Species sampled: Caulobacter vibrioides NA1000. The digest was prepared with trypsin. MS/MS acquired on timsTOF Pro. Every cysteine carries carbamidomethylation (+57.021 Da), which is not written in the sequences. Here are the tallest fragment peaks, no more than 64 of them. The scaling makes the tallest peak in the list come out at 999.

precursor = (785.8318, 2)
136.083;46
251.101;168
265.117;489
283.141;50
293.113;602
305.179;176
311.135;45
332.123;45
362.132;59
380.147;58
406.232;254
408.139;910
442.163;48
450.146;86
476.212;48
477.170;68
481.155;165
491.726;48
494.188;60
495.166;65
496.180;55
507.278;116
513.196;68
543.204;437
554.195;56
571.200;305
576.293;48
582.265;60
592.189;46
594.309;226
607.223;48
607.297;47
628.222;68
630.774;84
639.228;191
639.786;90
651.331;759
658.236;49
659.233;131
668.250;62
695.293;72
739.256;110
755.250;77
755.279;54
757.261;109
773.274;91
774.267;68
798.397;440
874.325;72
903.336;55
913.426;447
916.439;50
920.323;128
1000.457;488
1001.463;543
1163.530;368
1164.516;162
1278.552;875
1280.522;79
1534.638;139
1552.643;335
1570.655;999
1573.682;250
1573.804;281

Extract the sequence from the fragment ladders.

The precursor has m/z 785.8318 and charge 2+, which gives a neutral mass of 1569.649 Da.

The y series goes from the C-terminus, and its starting value is water plus a proton (19.018):
y ion 305.179: +286.161 = an unassigned stretch
y ion 406.232: +101.053 = T
y ion 507.278: +101.046 = T
y ion 594.309: +87.031 = S
y ion 651.331: +57.022 = G
y ion 798.397: +147.066 = F
y ion 913.426: +115.029 = D
y ion 1000.457: +87.031 = S
y ion 1163.530: +163.073 = Y
y ion 1278.552: +115.022 = D
Step from the last y ion to MH+: 292.10 = possibly E + Y

In the b series, reading runs from the N-terminus and begins at a proton (1.007):
b2 293.113: +292.106 = possibly E + Y
b3 408.139: +115.026 = D
b4 571.200: +163.061 = Y
b5 658.236: +87.036 = S
b6 773.274: +115.038 = D
b7 920.323: +147.049 = F

The steps fix [292.106 Da]DYSDFGSTT[286.161 Da], where a mass stands for residues that they leave open.

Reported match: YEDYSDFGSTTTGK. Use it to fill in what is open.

YE weighs 292.106, for the gap of 292.106.
TGK weighs 286.164, for the gap of 286.161.
Its calculated mass is 1569.647 Da, and the precursor gives 1569.649.

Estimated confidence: secure, 99%
Fragment ions:
251.101 → int(YS)
265.117 → a2
293.113 → b2
305.179 → y3
380.147 → a3
406.232 → y4
408.139 → b3
481.155 → int(DYSD)
491.726 → y10-18^2
507.278 → y5
513.196 → int(YSDF)
571.200 → b4
576.293 → y6-18
582.265 → y11^2
594.309 → y6
630.774 → y12-18^2
639.786 → y12^2
651.331 → y7
658.236 → b5
695.293 → y13-18^2
755.250 → b6-18
773.274 → b6
798.397 → y8
913.426 → y9
920.323 → b7
1000.457 → y10
1001.463 → y10 13C
1163.530 → y11
1278.552 → y12
1570.655 → precursor